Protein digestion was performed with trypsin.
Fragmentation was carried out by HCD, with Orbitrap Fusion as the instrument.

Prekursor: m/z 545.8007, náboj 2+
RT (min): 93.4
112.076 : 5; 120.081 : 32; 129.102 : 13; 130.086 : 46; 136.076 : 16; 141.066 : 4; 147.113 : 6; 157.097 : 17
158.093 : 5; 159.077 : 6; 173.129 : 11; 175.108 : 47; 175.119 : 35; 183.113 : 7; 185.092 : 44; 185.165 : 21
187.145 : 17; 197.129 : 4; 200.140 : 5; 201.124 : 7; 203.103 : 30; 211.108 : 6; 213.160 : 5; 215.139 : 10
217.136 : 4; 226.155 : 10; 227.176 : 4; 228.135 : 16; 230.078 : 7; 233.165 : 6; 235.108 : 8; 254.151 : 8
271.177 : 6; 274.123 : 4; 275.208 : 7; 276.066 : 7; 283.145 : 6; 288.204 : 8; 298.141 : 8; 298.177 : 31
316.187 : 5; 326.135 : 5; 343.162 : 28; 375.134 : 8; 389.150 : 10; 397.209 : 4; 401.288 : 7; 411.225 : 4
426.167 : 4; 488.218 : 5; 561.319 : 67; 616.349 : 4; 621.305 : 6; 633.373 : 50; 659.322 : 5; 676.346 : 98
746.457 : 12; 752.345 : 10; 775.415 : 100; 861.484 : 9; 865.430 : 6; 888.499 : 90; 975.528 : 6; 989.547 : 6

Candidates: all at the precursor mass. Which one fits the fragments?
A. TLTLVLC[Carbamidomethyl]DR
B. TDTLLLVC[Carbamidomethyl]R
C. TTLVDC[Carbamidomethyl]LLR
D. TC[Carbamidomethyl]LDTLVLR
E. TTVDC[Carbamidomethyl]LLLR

C
The b and y ion matches total 5 for A, 2 for B, 10 for C, 3 for D and 6 for E.

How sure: 0.99
Peak annotations: y1 (175.119), y2 (288.204), y3 (401.288), y4 (561.319), y5 (676.346), y6 (775.415), y7 (888.499), y8 (989.547), b2 (203.103), b3 (316.187), y1-NH3 (158.093), y2-NH3 (271.177), y5-NH3 (659.322), b2-H2O (185.092), b3-H2O (298.177), a2 (175.108), internal-LV-CO (185.165), internal-TL-CO (187.145), internal-TL-H2O (197.129), internal-LV (213.160), internal-TL (215.139), internal-LL (227.176), internal-C[Carbamidomethyl]L (274.123), internal-DC[Carbamidomethyl] (276.066), internal-VDC[Carbamidomethyl] (375.134), internal-DC[Carbamidomethyl]L (389.150), internal-LVDC[Carbamidomethyl] (488.218)
Another precursor seems to contribute: INDIPTLFR, charge 2, m/z 544.81; its peaks: b2 (228.135), b3 (343.162), y5 (633.373), y6 (746.457), y7 (861.484), y8 (975.528)